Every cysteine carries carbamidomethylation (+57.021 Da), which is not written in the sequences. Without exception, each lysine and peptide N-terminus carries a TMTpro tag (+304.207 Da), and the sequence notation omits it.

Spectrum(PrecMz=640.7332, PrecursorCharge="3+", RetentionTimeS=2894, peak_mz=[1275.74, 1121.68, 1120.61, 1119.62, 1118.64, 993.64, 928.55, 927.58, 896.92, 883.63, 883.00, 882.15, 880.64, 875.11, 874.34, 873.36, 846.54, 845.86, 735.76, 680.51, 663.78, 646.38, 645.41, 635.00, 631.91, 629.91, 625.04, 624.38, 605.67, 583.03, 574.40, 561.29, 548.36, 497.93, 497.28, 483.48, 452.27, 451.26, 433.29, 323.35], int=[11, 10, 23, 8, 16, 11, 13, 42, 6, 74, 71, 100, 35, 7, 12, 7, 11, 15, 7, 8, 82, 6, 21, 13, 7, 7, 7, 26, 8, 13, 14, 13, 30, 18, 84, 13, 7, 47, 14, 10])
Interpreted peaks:
ion	m/z
y(1)+	451.26
y(2)+	548.36
y(3)+	645.41
y(3)++	323.35
y(6)+	927.58
y(7)++	680.51
b(1)+	433.29
b(2)+	561.29
b(3)+	993.64
b(3)++	497.28
b(5)++	574.40
b(6)+	1275.74
precursor-H2O+++	635.00
y(1)+ 13C	452.27
y(3)+ 13C	646.38
y(6)+ 13C	928.55
Matches: {"QQKPGQPPK": "99%"}
Chemical formula: C68[13C]21H149N17[15N]6O22 | Backbone bonds with an ion: 7 of 8 | Protein: Immunoglobulin kappa variable 4-1 (IGKV4-1, P06312) | Protein positions: 63-71 | Species: Homo sapiens | Specificity: one end was not made by the enzyme

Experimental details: Sample organism: Homo sapiens. Proteolysis: trypsin. Instrument and fragmentation method: Q Exactive HF, CID. Fragment tolerance: 0.5 m/z.